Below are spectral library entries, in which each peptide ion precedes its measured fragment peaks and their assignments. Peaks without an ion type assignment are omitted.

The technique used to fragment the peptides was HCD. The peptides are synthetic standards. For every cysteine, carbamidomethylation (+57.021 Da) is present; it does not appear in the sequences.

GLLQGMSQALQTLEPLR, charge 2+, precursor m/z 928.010
101.071|10.9 "imm. Q"
143.118|21.1 "a2"
171.113|20.5 "b2"
175.119|31.7 "y1"
242.150|19.4 "internal LQ"
299.170|11.9 "internal LQG"
368.227|20.1 "y3-17"
385.256|100.0 "y3"
452.244|10.6 "b5-17"
514.300|24.6 "y4"
627.389|12.6 "y5"
728.435|30.4 "y6"
838.486|15.9 "y7-18"
856.488|34.1 "y7"
969.577|42.6 "y8"
1040.619|41.8 "y9"
1168.668|23.4 "y10"
1255.710|63.2 "y11"
1386.740|27.2 "y12"
1443.765|71.5 "y13"
1554.785|16.2 "y14-17"
1571.813|13.7 "y14"
Confidence in the match: 0.99

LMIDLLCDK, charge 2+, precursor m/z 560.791
129.102|2.7 "y1-18"
147.112|2.7 "y1"
199.180|2.2 "internal LL-28"
201.123|2.9 "internal ID-28"
217.137|68.1 "a2"
227.175|3.2 "internal LL"
229.118|3.6 "internal ID"
245.132|48.1 "b2"
262.139|2.7 "y2"
358.217|2.5 "b3"
422.169|10.3 "y3"
438.729|5.0 "y7(2+)"
473.245|4.4 "b4"
504.250|5.9 "y8(2+)"
535.254|11.8 "y4"
648.333|14.3 "y5"
763.364|37.5 "y6"
876.448|100.0 "y7"
1007.492|17.8 "y8"
Confidence in the match: 0.99

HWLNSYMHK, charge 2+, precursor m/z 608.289
110.071|100.0 "imm. H"
129.102|12.5 "y1-18"
130.086|17.4 "y1-17"
136.075|17.3 "imm. Y"
147.113|25.4 "y1"
159.092|8.8 "imm. W"
266.161|13.3 "y2-18"
284.171|19.7 "y2"
296.151|41.0 "a2"
324.145|49.0 "b2"
415.214|10.1 "y3"
599.288|11.9 "parent-18(2+)"
599.778|9.4 "parent-17(2+)"
779.348|15.8 "y6"
783.354|7.3 "b6-18"
801.368|9.8 "b6"
874.418|14.0 "y7-18"
892.439|38.5 "y7"
932.408|22.2 "b7"
1078.504|39.9 "y8"
Confidence in the match: 0.99

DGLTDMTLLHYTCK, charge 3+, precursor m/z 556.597
129.103|1.2 "y1-18"
145.061|2.5 "a2"
147.113|1.4 "y1"
173.056|5.5 "b2"
187.144|1.5 "internal LT-28"
215.139|2.1 "internal LT"
217.082|2.7 "internal TD"
258.145|5.9 "a3"
286.139|9.0 "b3"
307.143|2.3 "y2"
348.123|1.3 "internal TDM"
354.660|2.1 "y5(2+)"
369.176|2.9 "b4-18"
387.187|3.3 "b4"
408.190|2.7 "y3"
411.205|1.4 "y6(2+)"
449.169|1.9 "internal TDMT"
461.551|1.6 "y11(3+)"
467.744|2.1 "y7(2+)"
499.248|1.8 "y12(3+)"
518.268|7.1 "y8(2+)"
550.594|12.2 "parent-18(3+)"
571.253|5.7 "y4"
574.782|1.5 "y9-18(2+)"
583.788|19.5 "y9(2+)"
632.298|2.0 "y10-18(2+)"
641.301|33.9 "y10(2+)"
682.820|7.0 "y11-18(2+)"
691.826|100.0 "y11(2+)"
708.314|10.9 "y5"
739.363|1.5 "y12-18(2+)"
748.367|7.9 "y12(2+)"
776.880|1.7 "y13(2+)"
821.395|6.9 "y6"
934.482|4.2 "y7"
1035.531|4.5 "y8"
1166.566|1.5 "y9"
Confidence in the match: 0.99

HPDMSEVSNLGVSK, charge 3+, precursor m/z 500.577
102.055|28.9 "imm. E"
110.071|56.6 "imm. H"
129.102|46.6 "y1-18"
130.086|18.4 "y1-17"
147.113|30.6 "y1"
157.097|8.5 "internal GV"
171.113|8.2 "internal LG"
187.108|8.3 "y4-17(2+)"
202.082|31.0 "internal SN"
213.087|14.1 "internal PD"
216.134|21.5 "y2-18"
228.134|20.1 "internal NL"
234.145|83.1 "y2"
235.119|79.1 "b2"
244.130|9.4 "internal GVS"
285.156|14.7 "internal NLG"
315.166|13.3 "internal SNL"
332.135|70.4 "b3-18"
333.214|13.2 "y3"
340.129|11.5 "b6-18(2+)"
344.128|11.4 "internal PDM"
350.145|24.0 "b3"
372.188|21.9 "internal SNLG"
390.234|80.3 "y4"
463.176|8.7 "b4-18"
481.186|38.6 "b4"
503.321|39.5 "y5"
550.210|42.0 "b5-18"
560.204|12.5 "internal PDMSE"
600.334|12.9 "y6-17"
617.361|30.7 "y6"
669.267|14.2 "a6"
679.250|70.3 "b6-18"
686.378|10.9 "y7-18"
687.370|15.5 "y7-17"
697.261|84.2 "b6"
704.393|100.0 "y7"
786.435|13.1 "y8-17"
796.329|9.2 "b7"
803.461|18.1 "y8"
997.406|10.8 "b9"
Confidence in the match: 0.99